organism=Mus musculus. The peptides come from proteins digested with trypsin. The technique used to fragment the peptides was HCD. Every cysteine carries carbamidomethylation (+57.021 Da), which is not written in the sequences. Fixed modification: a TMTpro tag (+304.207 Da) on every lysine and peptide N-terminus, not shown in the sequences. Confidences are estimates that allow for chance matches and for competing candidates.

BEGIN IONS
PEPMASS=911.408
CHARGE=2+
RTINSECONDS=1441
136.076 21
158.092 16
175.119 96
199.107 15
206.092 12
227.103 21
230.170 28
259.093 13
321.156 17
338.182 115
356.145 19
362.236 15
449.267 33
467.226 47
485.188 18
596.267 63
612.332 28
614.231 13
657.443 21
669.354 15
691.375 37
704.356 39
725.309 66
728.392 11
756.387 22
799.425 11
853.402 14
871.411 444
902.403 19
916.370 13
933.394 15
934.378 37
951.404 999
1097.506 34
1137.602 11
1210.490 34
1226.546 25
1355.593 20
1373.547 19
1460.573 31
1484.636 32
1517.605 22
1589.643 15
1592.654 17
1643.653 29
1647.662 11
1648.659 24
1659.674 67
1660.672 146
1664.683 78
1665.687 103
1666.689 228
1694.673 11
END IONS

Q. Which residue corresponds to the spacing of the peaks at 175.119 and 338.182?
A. The spacing comes out at 163.063. That corresponds to tyrosine (Y), residue mass 163.063.

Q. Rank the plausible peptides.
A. GSYGSDPEEEEYR (very strong, 99%)

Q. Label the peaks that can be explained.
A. Y immonium (136.076), y1-NH3 (158.092), y1 (175.119), internal-PE-CO (199.107), internal-PE (227.103), internal-EE (259.093), y2-NH3 (321.156), y2 (338.182), internal-PEE (356.145), b1 (362.236), b2 (449.267), y3 (467.226), internal-PEEE (485.188), y4 (596.267), b3 (612.332), internal-PEEEE (614.231), b4 (669.354), y5 (725.309), a5 (728.392), b5 (756.387), b6-H2O (853.402), b6 (871.411), p-H2O(2+) (902.403), y7-H2O (933.394), y7-NH3 (934.378), y7 (951.404), b8 (1097.506), y10 (1210.490), b9 (1226.546), b10 (1355.593), y11 (1373.547), y12 (1460.573), b11 (1484.636)

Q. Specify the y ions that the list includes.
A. y1, y2, y3, y4, y5, y7, y10, y11 and y12.

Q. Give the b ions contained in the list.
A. b1, b2, b3, b4, b5, b6, b8, b9, b10 and b11.